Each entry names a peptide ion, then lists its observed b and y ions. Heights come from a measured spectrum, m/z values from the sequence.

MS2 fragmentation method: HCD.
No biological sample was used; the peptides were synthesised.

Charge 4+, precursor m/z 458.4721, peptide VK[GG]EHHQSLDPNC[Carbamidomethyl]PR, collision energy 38
136.589 6 y2 2+
175.119 56 y1
216.605 5 y3 2+
272.172 97 y2
291.816 1 b6 3+
320.826 3 b7 3+
322.153 29 y5 2+
342.214 6 b2
373.191 7 b5 2+
429.214 3 b10 3+
432.202 100 y3
437.220 28 b6 2+
454.211 1 y11 3+
471.256 9 b3
479.724 1 y8 2+
480.736 46 b7 2+
546.245 81 y4
594.791 66 b9 2+
608.315 15 b4
643.298 34 y5
700.339 3 b11 2+
745.374 20 b5
758.325 2 y6
873.433 5 b6
960.465 4 b7
1073.549 2 b8
1188.576 7 b9

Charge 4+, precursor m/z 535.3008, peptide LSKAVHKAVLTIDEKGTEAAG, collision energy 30
147.076 100 y2
201.123 10 b2
382.742 20 b7 2+
400.255 10 b4
418.261 30 b8 2+
467.795 70 b9 2+
499.324 20 b5
524.337 100 b10 2+
574.861 90 b11 2+
598.016 20 b17 3+
631.403 40 b12 2+
636.383 20 b6
641.030 80 b18 3+
664.709 60 b19 3+
688.917 40 b13 2+
753.438 40 b14 2+
877.390 20 y9
934.583 10 b9
961.041 10 b18 2+

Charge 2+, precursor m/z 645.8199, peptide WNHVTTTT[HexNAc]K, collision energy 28
147.113 17 y1
301.130 57 b2
438.188 100 b3
451.240 27 y2
495.759 72 y7 2+
537.257 62 b4
638.305 21 b5
754.383 26 y5
990.510 17 y7

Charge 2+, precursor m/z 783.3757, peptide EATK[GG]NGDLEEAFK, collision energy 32
147.113 26 y1
201.087 12 b2
294.181 35 y2
365.218 27 y3
494.261 26 y4
544.273 3 b4
623.304 22 y5
632.812 11 y10 2+
683.336 25 y11 2+
736.388 25 y6
851.415 14 y7
908.436 76 y8
1022.479 100 y9
1072.491 5 b9
1264.617 15 y10
1365.664 5 y11

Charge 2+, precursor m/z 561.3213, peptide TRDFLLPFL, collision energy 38
132.102 7 y1
258.156 3 b2
279.170 24 y2
373.183 8 b3
376.223 20 y3
520.251 18 b4
633.336 66 b5
746.420 100 b6
990.541 5 b8

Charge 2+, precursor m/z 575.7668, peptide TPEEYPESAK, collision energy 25
147.113 3 y1
199.108 14 b2
218.150 2 y2
266.142 1 y5 2+
305.182 6 y3
328.150 6 b3
347.674 2 y6 2+
434.225 1 y4
457.193 8 b4
476.717 3 y8 2+
525.243 100 y9 2+
531.277 24 y5
620.256 7 b5
694.341 16 y6
823.383 15 y7
846.352 2 b7
952.426 24 y8
1004.421 1 b9
1049.479 3 y9

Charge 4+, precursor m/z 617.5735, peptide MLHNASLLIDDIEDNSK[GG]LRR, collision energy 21
327.655 2 b6 2+
382.191 1 b3
384.197 5 b7 2+
440.739 15 b8 2+
444.262 2 y6 2+
492.246 2 y11 3+
497.281 7 b9 2+
501.776 2 y7 2+
529.941 16 y12 3+
554.795 3 b10 2+
566.297 13 y8 2+
567.636 11 y13 3+
605.330 1 y14 3+
612.308 7 b11 2+
622.839 12 y9 2+
654.303 5 b6
680.352 21 y10 2+
733.371 1 b13 2+
737.866 100 y11 2+
767.387 24 b7
779.415 2 y19 3+
794.408 62 y12 2+
850.950 14 y13 2+
880.471 32 b8
907.492 2 y14 2+

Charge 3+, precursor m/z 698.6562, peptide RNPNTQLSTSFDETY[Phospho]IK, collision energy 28
147.113 7 y1
260.197 6 y2
271.151 14 b2
292.151 25 b5 2+
356.180 24 b6 2+
412.722 27 b7 2+
456.238 15 b8 2+
482.247 21 b4
503.227 13 y3
583.295 17 b5
604.274 26 y4
692.308 7 y11 2+
711.353 100 b6
733.317 18 y5
824.437 41 b7
848.344 68 y6
911.469 31 b8
995.412 51 y7
1012.517 6 b9
1082.444 58 y8
1099.549 7 b10
1183.492 38 y9
1270.524 39 y10
1383.608 12 y11

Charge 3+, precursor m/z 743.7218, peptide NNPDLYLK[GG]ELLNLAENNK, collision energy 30
147.113 6 y1
229.093 69 b2
261.156 21 y2
375.199 24 y3
401.706 2 y7 2+
441.173 3 b4
504.241 36 y4
554.257 4 b5
575.278 71 y5
579.312 2 y10 2+
688.362 40 y6
717.320 8 b6
756.923 17 y12 2+
802.405 91 y7
830.404 7 b7
838.454 23 y13 2+
894.996 11 y14 2+
915.489 55 y8
927.983 3 b15 2+
952.510 9 y15 2+
1001.036 100 y16 2+
1028.573 22 y9
1157.616 29 y10
1201.585 3 b9
1399.754 14 y11
1512.838 8 y12

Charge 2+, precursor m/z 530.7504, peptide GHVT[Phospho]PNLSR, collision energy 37
175.119 17 y1
195.088 100 b2
262.151 4 y2
294.156 17 b3
375.235 3 y3
475.170 2 b4
489.278 4 y4
502.240 3 y8 2+
586.331 67 y5
866.413 2 y7

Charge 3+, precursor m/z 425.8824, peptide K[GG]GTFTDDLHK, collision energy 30
147.113 19 y1
199.132 11 y3 2+
256.645 20 y4 2+
284.172 51 y2
300.167 22 b2
314.158 12 y5 2+
364.682 20 y6 2+
397.256 34 y3
401.214 60 b3
438.217 10 y7 2+
488.740 6 y8 2+
512.283 49 y4
517.251 7 y9 2+
548.283 26 b4
627.310 100 y5
728.357 94 y6
875.426 16 y7
1033.495 10 y9

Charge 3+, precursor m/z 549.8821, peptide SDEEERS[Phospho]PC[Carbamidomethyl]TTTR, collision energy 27
175.119 8 y1
203.066 59 b2
332.109 16 b3
368.176 14 y6 2+
377.214 14 y3
461.151 6 b4
478.262 27 y4
529.726 13 y8 2+
594.247 19 y9 2+
658.769 35 y10 2+
723.290 100 y11 2+
735.345 16 y6
780.803 21 y12 2+

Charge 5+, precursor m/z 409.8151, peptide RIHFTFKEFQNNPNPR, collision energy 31
136.589 4 y2 2+
175.119 37 y1
204.129 7 b3 2+
242.137 38 y4 2+
270.192 5 b2
272.172 100 y2
277.664 5 b4 2+
328.187 11 b5 2+
386.215 22 y3
401.722 6 b6 2+
402.885 3 b9 3+
407.251 35 b3
445.572 3 b10 3+
465.769 3 b7 2+
483.267 17 y4
483.586 5 b11 3+
521.600 2 b12 3+
530.290 7 b8 2+
554.320 7 b4
603.825 4 b9 2+
630.320 1 y15 3+
655.367 6 b5
667.854 5 b10 2+
724.875 6 b11 2+
802.436 8 b6